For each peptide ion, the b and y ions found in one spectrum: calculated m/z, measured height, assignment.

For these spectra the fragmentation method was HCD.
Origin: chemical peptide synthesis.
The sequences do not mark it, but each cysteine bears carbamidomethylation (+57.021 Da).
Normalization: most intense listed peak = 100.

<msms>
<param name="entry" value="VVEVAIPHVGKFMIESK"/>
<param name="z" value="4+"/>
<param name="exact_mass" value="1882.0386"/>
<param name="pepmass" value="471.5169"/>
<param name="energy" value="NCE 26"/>
<peaks>
  <pt mz="1272.677" intensity="2" assignment="y11+"/>
  <pt mz="1175.624" intensity="1" assignment="y10+"/>
  <pt mz="1038.565" intensity="4" assignment="y9+"/>
  <pt mz="939.497" intensity="5" assignment="y8+"/>
  <pt mz="842.958" intensity="5" assignment="y15++"/>
  <pt mz="778.437" intensity="15" assignment="y14++"/>
  <pt mz="754.380" intensity="3" assignment="y6+"/>
  <pt mz="728.903" intensity="26" assignment="y13++"/>
  <pt mz="693.384" intensity="8" assignment="y12++"/>
  <pt mz="636.842" intensity="100" assignment="y11++"/>
  <pt mz="607.312" intensity="2" assignment="y5+"/>
  <pt mz="588.316" intensity="10" assignment="y10++"/>
  <pt mz="519.786" intensity="3" assignment="y9++"/>
  <pt mz="519.294" intensity="5" assignment="y14+++"/>
  <pt mz="486.271" intensity="1" assignment="y13+++"/>
  <pt mz="476.271" intensity="2" assignment="y4+"/>
  <pt mz="462.592" intensity="3" assignment="y12+++"/>
  <pt mz="424.897" intensity="9" assignment="y11+++"/>
  <pt mz="392.546" intensity="1" assignment="y10+++"/>
  <pt mz="363.187" intensity="1" assignment="y3+"/>
  <pt mz="328.187" intensity="3" assignment="b3+"/>
  <pt mz="234.145" intensity="7" assignment="y2+"/>
  <pt mz="199.144" intensity="16" assignment="b2+"/>
  <pt mz="147.113" intensity="3" assignment="y1+"/>
</peaks>
</msms>

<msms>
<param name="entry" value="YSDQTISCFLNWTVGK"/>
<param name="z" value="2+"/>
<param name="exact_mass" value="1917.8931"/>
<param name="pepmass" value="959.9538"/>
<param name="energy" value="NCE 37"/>
<peaks>
  <pt mz="1425.719" intensity="6" assignment="y12+"/>
  <pt mz="1324.672" intensity="9" assignment="y11+"/>
  <pt mz="1215.535" intensity="3" assignment="b10+"/>
  <pt mz="1211.588" intensity="34" assignment="y10+"/>
  <pt mz="1124.556" intensity="10" assignment="y9+"/>
  <pt mz="964.525" intensity="13" assignment="y8+"/>
  <pt mz="817.457" intensity="20" assignment="y7+"/>
  <pt mz="795.352" intensity="3" assignment="b7+"/>
  <pt mz="704.373" intensity="44" assignment="y6+"/>
  <pt mz="595.236" intensity="12" assignment="b5+"/>
  <pt mz="590.330" intensity="49" assignment="y5+"/>
  <pt mz="494.188" intensity="13" assignment="b4+"/>
  <pt mz="404.250" intensity="72" assignment="y4+"/>
  <pt mz="366.130" intensity="22" assignment="b3+"/>
  <pt mz="303.203" intensity="55" assignment="y3+"/>
  <pt mz="251.103" intensity="49" assignment="b2+"/>
  <pt mz="204.134" intensity="100" assignment="y2+"/>
  <pt mz="147.113" intensity="20" assignment="y1+"/>
</peaks>
</msms>

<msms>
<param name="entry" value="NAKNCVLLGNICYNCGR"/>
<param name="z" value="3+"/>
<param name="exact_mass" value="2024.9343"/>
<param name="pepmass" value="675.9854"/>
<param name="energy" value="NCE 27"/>
<peaks>
  <pt mz="1339.625" intensity="3" assignment="y11+"/>
  <pt mz="1226.541" intensity="10" assignment="y10+"/>
  <pt mz="1197.641" intensity="4" assignment="b11+"/>
  <pt mz="1113.456" intensity="34" assignment="y9+"/>
  <pt mz="1084.557" intensity="12" assignment="b10+"/>
  <pt mz="1056.435" intensity="11" assignment="y8+"/>
  <pt mz="970.514" intensity="7" assignment="b9+"/>
  <pt mz="942.392" intensity="17" assignment="y7+"/>
  <pt mz="920.934" intensity="1" assignment="y15++"/>
  <pt mz="913.492" intensity="10" assignment="b8+"/>
  <pt mz="829.308" intensity="100" assignment="y6+"/>
  <pt mz="800.408" intensity="33" assignment="b7+"/>
  <pt mz="687.324" intensity="25" assignment="b6+"/>
  <pt mz="669.277" intensity="43" assignment="y5+"/>
  <pt mz="613.774" intensity="3" assignment="y10++"/>
  <pt mz="599.324" intensity="13" assignment="b11++"/>
  <pt mz="588.256" intensity="10" assignment="b5+"/>
  <pt mz="557.232" intensity="1" assignment="y9++"/>
  <pt mz="542.782" intensity="7" assignment="b10++"/>
  <pt mz="528.721" intensity="1" assignment="y8++"/>
  <pt mz="506.214" intensity="20" assignment="y4+"/>
  <pt mz="485.761" intensity="5" assignment="b9++"/>
  <pt mz="471.700" intensity="5" assignment="y7++"/>
  <pt mz="457.250" intensity="7" assignment="b8++"/>
  <pt mz="428.225" intensity="1" assignment="b4+"/>
  <pt mz="415.158" intensity="10" assignment="y6++"/>
  <pt mz="400.708" intensity="12" assignment="b7++"/>
  <pt mz="392.171" intensity="7" assignment="y3+"/>
  <pt mz="344.166" intensity="14" assignment="b6++"/>
  <pt mz="335.142" intensity="1" assignment="y5++"/>
  <pt mz="314.182" intensity="2" assignment="b3+"/>
  <pt mz="294.632" intensity="4" assignment="b5++"/>
  <pt mz="232.140" intensity="5" assignment="y2+"/>
  <pt mz="186.087" intensity="3" assignment="b2+"/>
  <pt mz="175.119" intensity="1" assignment="y1+"/>
</peaks>
</msms>

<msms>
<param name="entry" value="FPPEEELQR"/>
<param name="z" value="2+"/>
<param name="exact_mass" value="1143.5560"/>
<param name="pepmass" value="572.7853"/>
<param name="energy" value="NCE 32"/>
<peaks>
  <pt mz="997.495" intensity="3" assignment="y8+"/>
  <pt mz="900.442" intensity="100" assignment="y7+"/>
  <pt mz="803.389" intensity="7" assignment="y6+"/>
  <pt mz="674.347" intensity="8" assignment="y5+"/>
  <pt mz="545.304" intensity="4" assignment="y4+"/>
  <pt mz="499.251" intensity="70" assignment="y8++"/>
  <pt mz="450.725" intensity="20" assignment="y7++"/>
  <pt mz="416.262" intensity="3" assignment="y3+"/>
  <pt mz="303.178" intensity="1" assignment="y2+"/>
  <pt mz="245.128" intensity="13" assignment="b2+"/>
  <pt mz="175.119" intensity="9" assignment="y1+"/>
</peaks>
</msms>

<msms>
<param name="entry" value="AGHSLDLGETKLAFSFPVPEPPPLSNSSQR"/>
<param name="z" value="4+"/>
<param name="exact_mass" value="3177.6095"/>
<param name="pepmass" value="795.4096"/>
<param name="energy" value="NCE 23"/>
<peaks>
  <pt mz="1870.970" intensity="1" assignment="b18+"/>
  <pt mz="1674.849" intensity="1" assignment="b16+"/>
  <pt mz="1527.780" intensity="1" assignment="b15+"/>
  <pt mz="1440.748" intensity="2" assignment="b14+"/>
  <pt mz="1308.654" intensity="12" assignment="y12+"/>
  <pt mz="1294.673" intensity="1" assignment="b25++"/>
  <pt mz="1293.680" intensity="1" assignment="b13+"/>
  <pt mz="1222.643" intensity="1" assignment="b12+"/>
  <pt mz="1211.601" intensity="2" assignment="y11+"/>
  <pt mz="1194.615" intensity="1" assignment="b23++"/>
  <pt mz="1082.559" intensity="15" assignment="y10+"/>
  <pt mz="1049.036" intensity="10" assignment="b20++"/>
  <pt mz="1036.531" intensity="1" assignment="y29+++"/>
  <pt mz="1035.536" intensity="1" assignment="y19++"/>
  <pt mz="985.506" intensity="10" assignment="y9+"/>
  <pt mz="984.515" intensity="1" assignment="b19++"/>
  <pt mz="981.464" intensity="1" assignment="b10+"/>
  <pt mz="959.487" intensity="1" assignment="b28+++"/>
  <pt mz="935.989" intensity="18" assignment="b18++"/>
  <pt mz="888.453" intensity="5" assignment="y8+"/>
  <pt mz="886.454" intensity="5" assignment="b17++"/>
  <pt mz="880.416" intensity="2" assignment="b9+"/>
  <pt mz="863.451" intensity="2" assignment="b25+++"/>
  <pt mz="837.928" intensity="19" assignment="b16++"/>
  <pt mz="834.441" intensity="1" assignment="b24+++"/>
  <pt mz="796.746" intensity="4" assignment="b23+++"/>
  <pt mz="791.401" intensity="2" assignment="y7+"/>
  <pt mz="764.395" intensity="6" assignment="b22+++"/>
  <pt mz="764.394" intensity="6" assignment="b15++"/>
  <pt mz="752.891" intensity="1" assignment="y14++"/>
  <pt mz="751.373" intensity="1" assignment="b8+"/>
  <pt mz="732.044" intensity="1" assignment="b21+++"/>
  <pt mz="720.878" intensity="3" assignment="b14++"/>
  <pt mz="699.693" intensity="1" assignment="b20+++"/>
  <pt mz="694.352" intensity="4" assignment="b7+"/>
  <pt mz="678.317" intensity="1" assignment="y6+"/>
  <pt mz="656.679" intensity="1" assignment="b19+++"/>
  <pt mz="654.831" intensity="25" assignment="y12++"/>
  <pt mz="647.344" intensity="2" assignment="b13++"/>
  <pt mz="591.305" intensity="1" assignment="b17+++"/>
  <pt mz="591.284" intensity="1" assignment="y5+"/>
  <pt mz="581.268" intensity="2" assignment="b6+"/>
  <pt mz="541.783" intensity="100" assignment="y10++"/>
  <pt mz="493.257" intensity="10" assignment="y9++"/>
  <pt mz="477.242" intensity="1" assignment="y4+"/>
  <pt mz="466.241" intensity="2" assignment="b5+"/>
  <pt mz="444.730" intensity="2" assignment="y8++"/>
  <pt mz="353.157" intensity="1" assignment="b4+"/>
  <pt mz="266.125" intensity="2" assignment="b3+"/>
  <pt mz="175.119" intensity="1" assignment="y1+"/>
</peaks>
</msms>

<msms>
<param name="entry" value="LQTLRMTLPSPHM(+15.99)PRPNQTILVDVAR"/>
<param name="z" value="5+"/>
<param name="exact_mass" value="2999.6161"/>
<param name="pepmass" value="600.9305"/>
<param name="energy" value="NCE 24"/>
<peaks>
  <pt mz="957.555" intensity="18" assignment="b8+"/>
  <pt mz="814.775" intensity="64" assignment="b21+++"/>
  <pt mz="813.443" intensity="11" assignment="y14++"/>
  <pt mz="777.080" intensity="50" assignment="b20+++"/>
  <pt mz="753.407" intensity="11" assignment="y20+++"/>
  <pt mz="739.926" intensity="29" assignment="y13++"/>
  <pt mz="739.386" intensity="96" assignment="b19+++"/>
  <pt mz="719.725" intensity="13" assignment="y19+++"/>
  <pt mz="705.703" intensity="13" assignment="b18+++"/>
  <pt mz="682.030" intensity="47" assignment="y18+++"/>
  <pt mz="672.404" intensity="92" assignment="y6+"/>
  <pt mz="620.668" intensity="22" assignment="y16+++"/>
  <pt mz="559.320" intensity="84" assignment="y5+"/>
  <pt mz="479.281" intensity="33" assignment="b8++"/>
  <pt mz="460.251" intensity="100" assignment="y4+"/>
  <pt mz="422.739" intensity="15" assignment="b7++"/>
  <pt mz="345.224" intensity="28" assignment="y3+"/>
  <pt mz="343.198" intensity="5" assignment="b3+"/>
  <pt mz="336.706" intensity="16" assignment="y6++"/>
  <pt mz="280.164" intensity="12" assignment="y5++"/>
  <pt mz="246.156" intensity="8" assignment="y2+"/>
  <pt mz="242.150" intensity="48" assignment="b2+"/>
  <pt mz="175.119" intensity="10" assignment="y1+"/>
  <pt mz="173.116" intensity="4" assignment="y3++"/>
</peaks>
</msms>

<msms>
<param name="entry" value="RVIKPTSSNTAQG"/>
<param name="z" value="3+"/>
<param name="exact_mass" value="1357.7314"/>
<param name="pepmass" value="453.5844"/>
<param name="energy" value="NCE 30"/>
<peaks>
  <pt mz="869.520" intensity="8" assignment="b8+"/>
  <pt mz="695.456" intensity="6" assignment="b6+"/>
  <pt mz="578.328" intensity="56" assignment="b11++"/>
  <pt mz="542.809" intensity="100" assignment="b10++"/>
  <pt mz="497.356" intensity="20" assignment="b4+"/>
  <pt mz="492.285" intensity="52" assignment="b9++"/>
  <pt mz="435.264" intensity="18" assignment="b8++"/>
  <pt mz="391.748" intensity="5" assignment="b7++"/>
  <pt mz="369.261" intensity="77" assignment="b3+"/>
  <pt mz="256.177" intensity="11" assignment="b2+"/>
  <pt mz="204.098" intensity="49" assignment="y2+"/>
</peaks>
</msms>